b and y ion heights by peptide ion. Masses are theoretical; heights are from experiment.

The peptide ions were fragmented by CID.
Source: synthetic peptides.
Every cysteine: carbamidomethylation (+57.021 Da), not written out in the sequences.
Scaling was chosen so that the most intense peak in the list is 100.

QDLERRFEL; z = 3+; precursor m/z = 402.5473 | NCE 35
132.1019 18 y1
244.0928 6 b2
261.1445 3 y2
321.6639 4 b5 2+
357.1768 4 b3
360.7112 100 y5 2+
408.2129 2 y3
425.2325 49 y6 2+
473.2487 13 b7 2+
481.7745 83 y7 2+
486.2195 3 b4
537.7700 34 b8 2+
539.2880 34 y8 2+
564.3140 7 y4
642.3206 1 b5
849.4577 1 y6
945.4901 1 b7

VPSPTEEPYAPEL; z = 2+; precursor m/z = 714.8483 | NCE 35
261.1445 1 y2
284.1605 1 b3
358.1973 71 y3
381.2133 1 b4
429.2344 8 y4
482.2609 1 b5
592.2977 2 y5
611.3035 9 b6
689.3505 10 y6
740.3461 7 b7
818.3931 8 y7
837.3989 1 b8
947.4357 1 y8
1000.4622 10 b9
1048.4833 1 y9
1071.4993 100 b10
1145.5361 1 y10
1168.5521 1 b11
1297.5947 2 b12

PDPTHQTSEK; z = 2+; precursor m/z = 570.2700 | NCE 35
213.0870 7 b2
276.1554 1 y2
296.6505 2 y5 2+
363.1874 8 y3
365.1799 3 y6 2+
411.1874 11 b4
415.7038 1 y7 2+
432.6960 1 b8 2+
464.2302 100 y8 2+
464.2351 100 y4
497.2173 5 b9 2+
521.7437 18 y9 2+
592.2937 3 y5
676.3049 11 b6
729.3526 12 y6
777.3526 6 b7
830.4003 5 y7
864.3846 2 b8
927.4531 45 y8
993.4272 3 b9

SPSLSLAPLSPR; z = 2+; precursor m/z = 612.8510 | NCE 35
175.1190 1 y1
185.0921 1 b2
272.1241 6 b3
272.1717 6 y2
359.2037 5 y3
377.2345 1 y7 2+
385.2082 6 b4
472.2402 9 b5
472.2878 9 y4
477.2926 1 y9 2+
520.8086 1 y10 2+
569.3350 100 y11 2+
569.3406 100 y5
585.3243 13 b6
640.3777 62 y6
656.3614 26 b7
753.4141 28 b8
753.4617 28 y7
840.4938 48 y8
866.4982 3 b9
953.5302 10 b10
953.5778 10 y9
1040.6099 6 y10
1050.5830 1 b11
1137.6626 1 y11

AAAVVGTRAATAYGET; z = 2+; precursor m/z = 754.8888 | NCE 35
214.1186 1 b3
249.1081 2 y2
306.1296 8 y3
313.1870 4 b4
399.2350 1 b9 2+
412.2554 5 b5
434.7536 1 b10 2+
469.1929 39 y4
469.2769 39 b6
470.2302 10 y9 2+
485.2774 3 b11 2+
520.7540 16 y10 2+
520.7960 16 b12 2+
540.2300 21 y5
549.2647 1 y11 2+
570.3246 5 b7
602.3276 36 b13 2+
630.8384 10 b14 2+
641.2777 50 y6
648.3331 2 y13 2+
695.3597 73 b15 2+
712.3148 10 y7
719.3702 6 y15 2+
726.4257 16 b8
783.3519 7 y8
797.4628 12 b9
868.4999 76 b10
939.4531 8 y9
969.5476 45 b11
1040.5007 100 y10
1040.5847 100 b12
1097.5222 11 y11
1196.5906 6 y12
1203.6481 59 b13
1260.6696 6 b14
1295.6591 1 y13
1389.7122 1 b15

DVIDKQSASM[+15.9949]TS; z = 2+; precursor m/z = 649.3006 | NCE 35
207.0975 7 y2
215.1026 15 b2
328.1867 12 b3
350.1872 1 b6 2+
354.1329 10 y3
428.1975 1 y8 2+
429.2218 1 b8 2+
441.1650 43 y4
443.2137 12 b4
472.7378 1 b9 2+
485.7109 1 y9 2+
512.2021 22 y5
542.2530 100 y10 2+
546.2555 13 b10 2+
571.3086 12 b5
591.7872 4 y11 2+
596.7794 64 b11 2+
599.2341 24 y6
699.3672 25 b6
727.2927 18 y7
786.3992 40 b7
855.3876 16 y8
857.4363 100 b8
944.4683 24 b9
970.4146 54 y9
1083.4987 17 y10
1091.5038 37 b10
1192.5514 1 b11

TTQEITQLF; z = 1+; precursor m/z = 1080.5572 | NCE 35
331.1612 1 b3
407.2289 1 y3
460.2038 4 b4
508.2766 3 y4
573.2878 15 b5
621.3607 5 y5
674.3356 8 b6
750.4033 3 y6
802.3941 31 b7
878.4618 4 y7
915.4782 100 b8
979.5095 1 y8

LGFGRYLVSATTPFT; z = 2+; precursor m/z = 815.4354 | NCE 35
267.1339 2 y2
318.1812 1 b3
364.1867 44 y3
465.2344 11 y4
497.2794 1 b9 2+
531.3038 1 b5
532.7980 1 b10 2+
566.2820 4 y5
583.3218 1 b11 2+
628.3377 1 y11 2+
633.8457 1 b12 2+
637.3192 3 y6
682.3721 1 b13 2+
694.3671 2 b6
724.3512 25 y7
730.3826 2 y13 2+
755.9062 19 b14 2+
758.8934 1 y14 2+
807.4512 9 b7
823.4196 1 y8
906.5196 45 b8
936.5037 1 y9
993.5516 8 b9
1064.5887 17 b10
1099.5670 1 y10
1165.6365 22 b11
1255.6681 1 y11
1266.6841 100 b12
1312.6896 1 y12

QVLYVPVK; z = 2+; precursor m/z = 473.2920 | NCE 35
147.1128 1 y1
228.1343 6 b2
303.1865 1 y5 2+
341.2183 8 b3
343.2340 38 y3
359.7285 21 y6 2+
409.2627 1 y7 2+
442.3024 100 y4
504.2816 1 b4
603.3501 1 b5
605.3657 27 y5
718.4498 23 y6
799.4713 1 b7
817.5182 1 y7

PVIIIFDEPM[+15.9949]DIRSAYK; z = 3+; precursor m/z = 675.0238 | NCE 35
197.1284 3 b2
310.1761 10 y2
310.2125 10 b3
312.6768 1 y5 2+
369.2189 1 y6 2+
381.2133 1 y3
423.2966 10 b4
426.7323 1 y7 2+
468.2453 1 y4
500.2500 1 y8 2+
536.3807 6 b5
548.7764 4 y9 2+
613.2977 8 y10 2+
624.3464 1 y5
683.4490 1 b6
737.4304 2 y6
744.3454 34 y12 2+
778.4131 1 b13 2+
798.4760 2 b7
800.8875 46 y13 2+
821.9291 1 b14 2+
852.4574 1 y7
857.4294 47 y14 2+
857.4476 47 b15 2+
913.9715 100 y15 2+
927.5186 1 b8
938.9793 1 b16 2+
963.5057 5 y16 2+
999.4928 1 y8
1024.5714 1 b9
1096.5455 1 y9
1225.5881 1 y10
1286.6337 1 b11
1340.6151 1 y11